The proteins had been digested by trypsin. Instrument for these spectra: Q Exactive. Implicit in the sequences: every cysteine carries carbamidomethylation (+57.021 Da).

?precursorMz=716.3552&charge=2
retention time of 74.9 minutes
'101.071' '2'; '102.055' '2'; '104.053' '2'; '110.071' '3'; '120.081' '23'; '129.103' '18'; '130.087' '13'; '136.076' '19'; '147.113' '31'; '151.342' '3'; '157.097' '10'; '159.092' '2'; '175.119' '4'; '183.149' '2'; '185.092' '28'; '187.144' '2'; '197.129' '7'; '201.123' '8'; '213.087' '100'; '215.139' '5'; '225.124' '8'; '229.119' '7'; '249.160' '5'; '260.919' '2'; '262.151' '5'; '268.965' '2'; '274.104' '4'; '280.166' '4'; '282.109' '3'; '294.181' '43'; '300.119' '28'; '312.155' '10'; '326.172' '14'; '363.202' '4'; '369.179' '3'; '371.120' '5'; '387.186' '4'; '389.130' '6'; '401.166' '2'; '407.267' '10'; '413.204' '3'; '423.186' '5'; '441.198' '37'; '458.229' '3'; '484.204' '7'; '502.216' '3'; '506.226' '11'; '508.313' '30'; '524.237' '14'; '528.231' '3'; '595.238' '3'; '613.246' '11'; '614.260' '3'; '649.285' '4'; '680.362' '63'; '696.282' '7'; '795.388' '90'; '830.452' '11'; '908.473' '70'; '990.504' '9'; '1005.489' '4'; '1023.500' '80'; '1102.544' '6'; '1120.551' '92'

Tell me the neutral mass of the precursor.
1430.696 Da, which is the difference m/z − 1.00728 multiplied by 2.

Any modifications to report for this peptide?
Yes, specifically cyclisation to pyroglutamate on the N-terminus.

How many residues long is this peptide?
It has 13 residues.

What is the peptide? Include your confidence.
(-17.03)-QLSPDLDGDTLFK - 99%

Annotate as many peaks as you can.
- immonium Q, 101.071
- immonium F, 120.081
- y1-H2O, 129.103
- y1-NH3, 130.087
- y1, 147.113
- SP-CO internal, 157.097
- SP internal, 185.092
- TL-CO internal, 187.144
- a2, 197.129
- LS internal, 201.123
- PD internal, 213.087
- TL internal, 215.139
- b2, 225.124
- DL internal, 229.119
- GDT internal, 274.104
- SPD-H2O internal, 282.109
- y2, 294.181
- SPD internal, 300.119
- b3, 312.155
- PDL internal, 326.172
- GDTL internal, 387.186
- DGDT internal, 389.130
- DLDG internal, 401.166
- y3, 407.267
- LSPD internal, 413.204
- PDLD internal, 441.198
- b5-H2O, 506.226
- y4, 508.313
- b5, 524.237
- PDLDGD internal, 613.246
- y6, 680.362
- y7, 795.388
- y8, 908.473
- y9-H2O, 1005.489
- y9, 1023.500
- y10-H2O, 1102.544
- y10, 1120.551

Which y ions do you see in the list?
y1, y2, y3, y4, y6, y7, y8, y9 and y10.

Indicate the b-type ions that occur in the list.
b2, b3 and b5.